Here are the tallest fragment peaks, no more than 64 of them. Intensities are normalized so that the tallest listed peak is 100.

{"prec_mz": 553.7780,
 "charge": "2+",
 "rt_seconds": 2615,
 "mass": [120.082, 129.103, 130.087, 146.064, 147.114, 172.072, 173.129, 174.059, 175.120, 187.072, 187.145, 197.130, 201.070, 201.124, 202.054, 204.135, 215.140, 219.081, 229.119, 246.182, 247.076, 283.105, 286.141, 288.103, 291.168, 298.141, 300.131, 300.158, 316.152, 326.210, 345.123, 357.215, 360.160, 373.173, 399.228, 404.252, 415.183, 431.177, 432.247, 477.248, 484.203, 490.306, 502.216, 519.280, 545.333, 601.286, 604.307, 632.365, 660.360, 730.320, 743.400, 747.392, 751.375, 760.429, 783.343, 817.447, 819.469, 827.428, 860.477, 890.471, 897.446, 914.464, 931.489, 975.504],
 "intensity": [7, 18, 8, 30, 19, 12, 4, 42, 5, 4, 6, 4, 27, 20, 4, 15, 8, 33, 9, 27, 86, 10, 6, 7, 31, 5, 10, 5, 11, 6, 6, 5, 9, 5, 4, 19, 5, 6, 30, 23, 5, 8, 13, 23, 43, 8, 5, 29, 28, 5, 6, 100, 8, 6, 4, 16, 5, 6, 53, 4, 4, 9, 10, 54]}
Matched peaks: 129.103 [y1-H2O], 130.087 [y1-NH3], 147.114 [y1], 173.129 [internal-IS-CO], 187.072 [internal-GE], 201.124 [internal-IS], 219.081 [a2], 229.119 [internal-N[+0.9840]I], 246.182 [y2], 247.076 [b2], 286.141 [internal-DIG], 298.141 [internal-N[+0.9840]IS-H2O], 300.158 [internal-IGE], 316.152 [internal-N[+0.9840]IS], 357.215 [y3-H2O], 360.160 [b3], 373.173 [internal-SDIG], 399.228 [internal-IGEV], 415.183 [internal-DIGE], 431.177 [internal-N[+0.9840]ISD], 432.247 [y4], 545.333 [y5], 660.360 [y6], 747.392 [y7], 860.477 [y8], 975.504 [y9]
Best candidate: MN[+0.9840]ISDIGEVK 99%
Modified residues: deamidation on N2; Chemical formula: C46H79N11O18S; Theoretical neutral mass: 1105.5325 Da; Error: +8.1 ppm; Backbone bonds with an ion: 8 of 9; Observed mass: 1105.541 Da; Residues whose order the peaks leave open: G7-E8

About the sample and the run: The sample material stems from Homo sapiens. Digestion was done with trypsin. Fragmentation method: HCD.